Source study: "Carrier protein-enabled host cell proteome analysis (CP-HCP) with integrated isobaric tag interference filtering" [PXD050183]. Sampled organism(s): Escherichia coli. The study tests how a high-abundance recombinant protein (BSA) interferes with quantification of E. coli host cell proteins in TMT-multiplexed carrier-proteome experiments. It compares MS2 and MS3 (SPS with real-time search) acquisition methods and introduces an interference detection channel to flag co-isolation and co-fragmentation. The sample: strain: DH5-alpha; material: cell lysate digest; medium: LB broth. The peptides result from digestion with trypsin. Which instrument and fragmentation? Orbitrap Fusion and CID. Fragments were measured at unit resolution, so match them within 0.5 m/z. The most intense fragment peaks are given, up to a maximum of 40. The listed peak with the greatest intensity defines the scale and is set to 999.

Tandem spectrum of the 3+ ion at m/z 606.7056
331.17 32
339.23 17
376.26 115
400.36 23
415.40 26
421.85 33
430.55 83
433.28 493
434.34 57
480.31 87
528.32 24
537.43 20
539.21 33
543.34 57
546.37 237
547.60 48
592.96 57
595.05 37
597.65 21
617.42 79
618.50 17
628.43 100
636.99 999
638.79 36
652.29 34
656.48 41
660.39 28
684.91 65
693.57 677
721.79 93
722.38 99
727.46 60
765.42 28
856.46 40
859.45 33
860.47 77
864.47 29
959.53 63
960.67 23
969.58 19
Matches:
1. [TMT6plex]-GLPYSIVNQALGK[TMT6plex] 0.99
Error: +7.3 ppm
Intensity explained: 77%
Backbone bonds with an ion: 9 of 12
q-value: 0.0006
Protein: DNA-directed RNA polymerase subunit beta' (rpoC, P0A8T8)
Protein's organism: Escherichia coli
Neutral mass: 1817.095 Da
Fragment annotation: 636.99 -> b10^2 | 693.57 -> b11^2 | 433.28 -> y2 | 546.37 -> y3 | 376.26 -> y1 | 722.38 -> b12^2 | 430.55 -> y6^2 or b6^2 | 617.42 -> y4 | 860.47 -> b6 | 959.53 -> b7 | 727.46 -> y5-H2O | 434.34 -> y2 iso1 | 859.45 -> y6 | 660.39 -> b4 | 960.67 -> b7 iso1 | 400.36 -> b2 | 537.43 -> b8^2 | 618.50 -> y4 iso1